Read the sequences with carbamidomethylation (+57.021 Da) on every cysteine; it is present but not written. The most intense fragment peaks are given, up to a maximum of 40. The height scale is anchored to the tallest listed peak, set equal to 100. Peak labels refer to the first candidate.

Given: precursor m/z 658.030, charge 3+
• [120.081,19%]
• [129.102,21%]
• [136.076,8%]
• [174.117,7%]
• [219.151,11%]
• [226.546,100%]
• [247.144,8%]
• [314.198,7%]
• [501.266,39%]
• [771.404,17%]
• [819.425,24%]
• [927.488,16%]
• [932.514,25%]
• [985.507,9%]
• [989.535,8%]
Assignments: {"y7": 927.49, "b7": 819.43, "b8": 932.51, "y1-H2O": 129.10, "imm(F)": 120.08, "imm(Y)": 136.08}
Candidates:
1) KSKM[+15.9949]INTLLHLYGYFK [0.60]
Measured neutral mass: 1971.068 Da

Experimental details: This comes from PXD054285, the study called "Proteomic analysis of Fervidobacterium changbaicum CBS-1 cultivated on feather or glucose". In terms of species, the sample is from Fervidobacterium changbaicum. The sample: strain: CBS-1; genome: CP026721. Protease for the digest: trypsin. Acquired on Orbitrap Exploris 480.